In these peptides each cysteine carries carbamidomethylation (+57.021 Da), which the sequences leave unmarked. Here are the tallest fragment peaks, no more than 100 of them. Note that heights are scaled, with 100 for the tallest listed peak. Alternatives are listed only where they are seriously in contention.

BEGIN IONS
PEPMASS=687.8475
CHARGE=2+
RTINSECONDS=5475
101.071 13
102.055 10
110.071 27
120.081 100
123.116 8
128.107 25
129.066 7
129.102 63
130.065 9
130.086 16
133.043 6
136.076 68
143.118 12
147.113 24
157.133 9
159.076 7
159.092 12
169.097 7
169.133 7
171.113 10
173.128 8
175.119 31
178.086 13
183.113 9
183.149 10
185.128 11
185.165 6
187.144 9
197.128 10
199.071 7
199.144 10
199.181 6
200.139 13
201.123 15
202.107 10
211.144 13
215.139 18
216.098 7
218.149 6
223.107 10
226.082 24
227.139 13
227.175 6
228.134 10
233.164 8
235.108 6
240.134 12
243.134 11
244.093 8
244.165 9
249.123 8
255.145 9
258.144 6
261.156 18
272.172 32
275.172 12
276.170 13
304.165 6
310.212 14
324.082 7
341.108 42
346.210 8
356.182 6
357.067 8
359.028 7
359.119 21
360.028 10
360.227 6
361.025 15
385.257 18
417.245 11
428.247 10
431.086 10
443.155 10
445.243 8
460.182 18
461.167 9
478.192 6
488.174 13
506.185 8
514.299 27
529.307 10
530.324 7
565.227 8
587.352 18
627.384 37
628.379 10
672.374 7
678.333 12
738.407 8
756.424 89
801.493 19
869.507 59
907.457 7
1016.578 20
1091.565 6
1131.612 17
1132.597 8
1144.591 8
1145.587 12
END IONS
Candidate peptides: {"ENDFIEIELPR": 0.99}
Modified residues: none
Molecular formula: C61H95N15O21
Error: -1.6 ppm
Intensity explained: 38%
Protein match: ANKRD40 C-terminal like (Ankrd40cl, A0A286YDN8)
Position in protein: 51-61
Taxon: Mus musculus
Residues whose order the peaks leave open: E1-N2
Annotation: 175.119 y1; 272.172 y2; 385.257 y3; 514.299 y4; 627.384 y5; 756.424 y6; 869.507 y7; 1016.578 y8; 1131.612 y9; 244.093 b2; 359.119 b3; 506.185 b4; 255.145 y2-NH3; 738.407 y6-H2O; 226.082 b2-H2O; 341.108 b3-H2O; 488.174 b4-H2O; 102.055 a1; 216.098 a2; 478.192 a4; 120.081 immonium F
Likely co-fragmented peptide: KEPLFGISTGNIITGLAAGAK (3+, m/z 686.73): 147.113 y1; 218.149 y2; 258.144 b2; 275.172 y3; 346.210 y4; 417.245 y5; 587.352 y7; 672.374 b6

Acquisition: The sample under study is from Mus musculus. Conditions of this sample: strain: C57BL/6; material: jejunum enterocytes. Digested with trypsin. Fragmentation method: HCD.